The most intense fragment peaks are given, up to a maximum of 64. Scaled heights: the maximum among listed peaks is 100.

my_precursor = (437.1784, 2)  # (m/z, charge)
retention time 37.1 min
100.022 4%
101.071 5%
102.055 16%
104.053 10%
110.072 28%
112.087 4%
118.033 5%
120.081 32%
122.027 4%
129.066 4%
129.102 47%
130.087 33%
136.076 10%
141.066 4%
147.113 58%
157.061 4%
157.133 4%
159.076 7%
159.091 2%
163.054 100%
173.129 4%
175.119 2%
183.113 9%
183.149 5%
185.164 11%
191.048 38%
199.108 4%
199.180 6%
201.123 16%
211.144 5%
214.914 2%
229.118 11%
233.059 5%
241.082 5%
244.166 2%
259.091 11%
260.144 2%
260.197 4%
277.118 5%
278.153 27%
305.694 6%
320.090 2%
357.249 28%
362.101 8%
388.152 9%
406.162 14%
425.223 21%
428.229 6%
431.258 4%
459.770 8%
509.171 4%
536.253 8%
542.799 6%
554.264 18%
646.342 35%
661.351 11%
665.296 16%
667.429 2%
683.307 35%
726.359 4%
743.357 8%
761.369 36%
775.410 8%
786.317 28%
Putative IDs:
1) SCEEFMK, secure, 99%
Chemical formula: C36H56N8O13S2
Monoisotopic mass: 872.3408 Da
Mass error: +1.6 ppm
Share of listed intensity explained: 63%
Cleavages seen: 6 of 6
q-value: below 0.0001
Residues the ladder does not order: none
Peak annotations:
163.054: a2
147.113: y1
129.102: y1-H2O
191.048: b2
683.307: y5
130.087: y1-NH3
120.081: F immonium
786.317: y6
278.153: y2
425.223: y3
554.264: y4
102.055: E immonium
665.296: y5-H2O
406.162: internal EEF
259.091: internal EE
104.053: M immonium
388.152: internal EEF-H2O
362.101: internal CEE
536.253: y4-H2O
277.118: internal EF
241.082: internal EE-H2O
233.059: internal CE
509.171: internal CEEF
260.144: y2-H2O
320.090: b3

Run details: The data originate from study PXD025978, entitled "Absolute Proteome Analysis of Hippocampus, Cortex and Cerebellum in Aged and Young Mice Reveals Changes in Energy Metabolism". The sample analysed here came from Mus musculus. Proteins were proteolysed with trypsin. Spectra from Q Exactive HF, fragmentation method HCD.